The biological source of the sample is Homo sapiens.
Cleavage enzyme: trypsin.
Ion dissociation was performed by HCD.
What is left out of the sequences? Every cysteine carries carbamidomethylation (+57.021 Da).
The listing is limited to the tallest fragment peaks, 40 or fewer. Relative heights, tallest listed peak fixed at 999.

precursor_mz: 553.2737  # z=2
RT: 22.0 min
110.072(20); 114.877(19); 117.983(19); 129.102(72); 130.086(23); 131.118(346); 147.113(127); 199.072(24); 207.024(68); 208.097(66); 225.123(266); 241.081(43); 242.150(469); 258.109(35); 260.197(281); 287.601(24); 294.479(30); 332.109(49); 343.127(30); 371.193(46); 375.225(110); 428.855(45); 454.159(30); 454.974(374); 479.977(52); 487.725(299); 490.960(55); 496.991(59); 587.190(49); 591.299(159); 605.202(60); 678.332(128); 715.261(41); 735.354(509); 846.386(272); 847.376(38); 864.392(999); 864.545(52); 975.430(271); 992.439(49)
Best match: LQEGSSEDLK
Conf.: secure, 99%
Mods: none
Molecular formula: C45H76N12O20
Calculated mass: 1104.5299 Da
Explained intensity: 73%
From protein: Regulator of G-protein signaling 3 (RGS3, P49796)
Precursor neutral mass: 1104.533 Da
Residues whose order the peaks leave open: L1-Q2, S6-E7
Peaks accounted for: 129.102 (y1-H2O+), 130.086 (y1-NH3+), 147.113 (y1+), 225.123 (b2-NH3+), 242.150 (b2+), 258.109 (internal QE), 260.197 (y2+), 332.109 (internal SED), 371.193 (b3+), 375.225 (y3+), 487.725 (y9-H2O++), 591.299 (y5+), 678.332 (y6+), 735.354 (y7+), 846.386 (y8-H2O+), 847.376 (y8-NH3+), 864.392 (y8+), 975.430 (y9-NH3+)